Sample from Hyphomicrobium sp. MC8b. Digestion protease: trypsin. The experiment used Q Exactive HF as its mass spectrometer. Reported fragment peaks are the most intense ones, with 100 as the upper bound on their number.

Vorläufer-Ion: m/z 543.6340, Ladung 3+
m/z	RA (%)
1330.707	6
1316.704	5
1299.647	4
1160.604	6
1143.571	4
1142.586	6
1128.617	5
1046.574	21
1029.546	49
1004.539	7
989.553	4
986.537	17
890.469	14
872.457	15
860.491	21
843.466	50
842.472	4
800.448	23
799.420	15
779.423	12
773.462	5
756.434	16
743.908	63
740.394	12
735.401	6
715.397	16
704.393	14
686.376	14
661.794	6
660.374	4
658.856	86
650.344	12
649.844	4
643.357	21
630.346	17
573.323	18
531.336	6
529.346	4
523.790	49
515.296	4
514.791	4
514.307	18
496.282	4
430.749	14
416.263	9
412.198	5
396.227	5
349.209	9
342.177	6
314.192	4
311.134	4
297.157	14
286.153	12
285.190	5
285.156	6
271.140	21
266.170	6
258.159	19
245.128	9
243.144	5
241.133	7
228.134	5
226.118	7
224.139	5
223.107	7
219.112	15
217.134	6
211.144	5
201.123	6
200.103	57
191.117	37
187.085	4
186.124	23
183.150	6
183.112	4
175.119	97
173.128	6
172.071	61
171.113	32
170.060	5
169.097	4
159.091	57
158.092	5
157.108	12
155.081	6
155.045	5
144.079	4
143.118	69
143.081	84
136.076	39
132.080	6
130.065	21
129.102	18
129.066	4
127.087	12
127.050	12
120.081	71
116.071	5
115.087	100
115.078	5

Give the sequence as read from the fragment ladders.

Precursor m/z 543.6340 at 3+ works out to 1627.880 Da neutral mass.

Start at 19.018 (water plus a proton) and follow the y series from the C-terminus:
y1 175.119: +156.101 = R
y ion 531.336: +356.217 = an open gap
y ion 660.374: +129.038 = E
y ion 773.462: +113.088 = L/I
y ion 860.491: +87.029 = S
y ion 1046.574: +186.083 = W
y ion 1316.704: +270.130 = possibly N + R (order not shown)
MH+ exceeds the last y ion by 312.18, corresponding to tentatively R + R

Series: b; read from: N-terminus; start: a proton (1.007):
b2 143.081: +142.074 = tentatively A + A
b3 200.103: +57.022 = G

b 200.103 plus y 1316.704 differs from the neutral mass plus two protons by 113.09 = L/I

Sequence with mass gaps: <gap 142.074>GL<gap 270.130>WSLE<gap 356.217>R. Any L could be I.

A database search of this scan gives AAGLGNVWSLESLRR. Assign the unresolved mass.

Gap 142.074 -> AA (142.074)
Gap 270.130 -> GNV (270.133)
Gap 356.217 -> SLR (356.217)
Whole peptide: calculated 1627.879 Da, measured 1627.880.

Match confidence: 99%
Fragment ions: [(115.09, "a2+"), (129.07, "internal AG"), (143.08, "b2+"), (143.12, "internal GL-CO"), (157.11, "y1-H2O+"), (158.09, "y1-NH3+"), (159.09, "imm W"), (171.11, "internal GL"), (172.07, "internal GN"), (173.13, "internal SL-CO"), (175.12, "y1+"), (183.11, "internal SL-H2O"), (200.10, "b3+"), (201.12, "internal SL"), (228.13, "internal GLG"), (258.16, "internal VW-CO"), (266.17, "y4++"), (271.14, "internal GNV"), (285.16, "internal LGN"), (286.15, "internal VW"), (314.19, "y2-NH3+"), (342.18, "internal GLGN"), (430.75, "y7++"), (514.31, "y4-NH3+"), (523.79, "y8++"), (531.34, "y4+"), (573.32, "y9++"), (630.35, "y10++"), (643.36, "y5-NH3+"), (649.84, "y11-H2O++"), (650.34, "y11-NH3++"), (658.86, "y11++"), (660.37, "y5+"), (715.40, "y12++"), (735.40, "y13-NH3++"), (743.91, "y13++"), (756.43, "y6-NH3+"), (773.46, "y6+"), (779.42, "y14++"), (843.47, "y7-NH3+"), (860.49, "y7+"), (1029.55, "y8-NH3+"), (1046.57, "y8+"), (1128.62, "y9-NH3+"), (1316.70, "y11+")]